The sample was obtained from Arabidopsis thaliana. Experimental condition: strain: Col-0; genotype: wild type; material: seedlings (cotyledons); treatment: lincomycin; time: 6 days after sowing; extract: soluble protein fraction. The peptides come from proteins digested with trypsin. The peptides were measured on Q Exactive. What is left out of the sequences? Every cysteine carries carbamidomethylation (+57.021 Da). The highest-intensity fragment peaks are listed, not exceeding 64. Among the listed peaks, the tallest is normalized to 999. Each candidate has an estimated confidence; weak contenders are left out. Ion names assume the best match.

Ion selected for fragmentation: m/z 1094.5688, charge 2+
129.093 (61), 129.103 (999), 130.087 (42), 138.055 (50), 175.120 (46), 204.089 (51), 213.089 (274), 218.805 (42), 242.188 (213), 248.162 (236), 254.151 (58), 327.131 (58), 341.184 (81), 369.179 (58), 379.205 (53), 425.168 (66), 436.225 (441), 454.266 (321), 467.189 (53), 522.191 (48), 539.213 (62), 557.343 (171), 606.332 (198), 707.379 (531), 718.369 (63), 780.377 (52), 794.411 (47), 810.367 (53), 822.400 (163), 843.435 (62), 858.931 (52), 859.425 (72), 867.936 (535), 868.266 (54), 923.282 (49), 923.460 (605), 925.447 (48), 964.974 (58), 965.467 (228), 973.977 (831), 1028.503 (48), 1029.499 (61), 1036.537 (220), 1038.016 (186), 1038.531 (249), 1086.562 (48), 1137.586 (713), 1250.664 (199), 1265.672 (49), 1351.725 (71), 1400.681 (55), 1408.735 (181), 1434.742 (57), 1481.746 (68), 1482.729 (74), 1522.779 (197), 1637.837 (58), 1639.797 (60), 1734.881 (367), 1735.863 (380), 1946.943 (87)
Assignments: 248.16 is y2 | 379.21 is y3 | 436.23 is y4 | 606.33 is y6 | 707.38 is y7 | 822.40 is y8 | 923.46 is y9 | 1036.54 is y10 | 1137.59 is y11 | 1250.66 is y12 | 1351.73 is y13 | 1408.74 is y14 | 1522.78 is y15 | 1637.84 is y16 | 1734.88 is y17 | 867.94 is y17 2+ | 925.45 is y18 2+ | 1946.94 is y19 | 973.98 is y19 2+ | 1038.02 is y20 2+ | 242.19 is b2 | 454.27 is b4 | 780.38 is b7 | 1265.67 is b12 | 1481.75 is b14 | 1639.80 is b16 | 129.10 is y1-H2O | 130.09 is y1-NH3 | 858.93 is y17-H2O 2+ | 859.43 is y17-NH3 2+ | 964.97 is y19-H2O 2+ | 965.47 is y19-NH3 2+ | 1029.50 is y20-NH3 2+ | 1735.86 is b17-NH3 | 213.09 is int(PD) | 327.13 is int(PDN) | 341.18 is int(KPD) | 425.17 is int(PDPD) | 539.21 is int(PDPDN)
Suggested sequence: IKPDPDNGTITITDTGIGMTK
Confidence in the match: 0.99
Monoisotopic mass: 2187.1093 Da
Intensity explained: 86%
Cleavages seen: 19 of 20
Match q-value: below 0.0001
Measured neutral mass: 2187.123 Da